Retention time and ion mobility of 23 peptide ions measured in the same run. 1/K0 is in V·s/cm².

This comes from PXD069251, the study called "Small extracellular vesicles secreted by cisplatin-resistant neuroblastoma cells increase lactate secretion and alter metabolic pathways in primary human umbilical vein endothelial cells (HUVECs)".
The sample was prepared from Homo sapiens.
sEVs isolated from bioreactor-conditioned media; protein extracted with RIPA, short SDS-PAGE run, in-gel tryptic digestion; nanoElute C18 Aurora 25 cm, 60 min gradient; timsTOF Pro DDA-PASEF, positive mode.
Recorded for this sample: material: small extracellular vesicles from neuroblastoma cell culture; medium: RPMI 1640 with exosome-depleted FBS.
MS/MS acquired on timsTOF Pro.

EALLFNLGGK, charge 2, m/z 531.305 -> 1/K0 0.837, RT 39.2 min
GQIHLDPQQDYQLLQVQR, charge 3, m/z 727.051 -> 1/K0 0.881, RT 35.6 min
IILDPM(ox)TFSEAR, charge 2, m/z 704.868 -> 1/K0 0.962, RT 35.3 min
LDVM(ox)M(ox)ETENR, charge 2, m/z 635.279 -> 1/K0 0.900, RT 14.1 min
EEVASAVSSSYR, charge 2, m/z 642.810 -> 1/K0 0.918, RT 17.7 min
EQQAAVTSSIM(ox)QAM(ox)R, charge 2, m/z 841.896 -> 1/K0 1.042, RT 18.6 min
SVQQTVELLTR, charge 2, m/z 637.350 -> 1/K0 0.920, RT 33.6 min
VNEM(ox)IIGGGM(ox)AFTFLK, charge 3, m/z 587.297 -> 1/K0 0.875, RT 44.0 min
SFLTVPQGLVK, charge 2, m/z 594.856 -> 1/K0 0.902, RT 39.6 min
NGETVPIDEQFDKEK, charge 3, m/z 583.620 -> 1/K0 0.855, RT 22.3 min
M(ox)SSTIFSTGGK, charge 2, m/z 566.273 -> 1/K0 0.856, RT 17.9 min
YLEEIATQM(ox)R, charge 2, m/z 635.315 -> 1/K0 0.913, RT 21.6 min
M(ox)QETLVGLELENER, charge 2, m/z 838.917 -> 1/K0 1.046, RT 34.8 min
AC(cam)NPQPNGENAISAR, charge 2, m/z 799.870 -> 1/K0 1.010, RT 13.7 min
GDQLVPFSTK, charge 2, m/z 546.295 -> 1/K0 0.866, RT 28.5 min
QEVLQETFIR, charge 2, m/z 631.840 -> 1/K0 0.930, RT 31.7 min
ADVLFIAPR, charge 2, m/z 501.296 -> 1/K0 0.842, RT 34.5 min
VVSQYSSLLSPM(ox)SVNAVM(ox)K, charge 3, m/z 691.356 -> 1/K0 0.958, RT 35.2 min
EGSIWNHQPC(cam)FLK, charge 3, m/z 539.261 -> 1/K0 0.783, RT 31.1 min
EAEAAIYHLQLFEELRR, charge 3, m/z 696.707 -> 1/K0 0.924, RT 40.6 min
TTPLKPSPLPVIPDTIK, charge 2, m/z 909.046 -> 1/K0 1.129, RT 36.7 min
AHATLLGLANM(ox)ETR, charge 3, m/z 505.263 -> 1/K0 0.745, RT 24.8 min
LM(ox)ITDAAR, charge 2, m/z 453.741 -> 1/K0 0.785, RT 17.2 min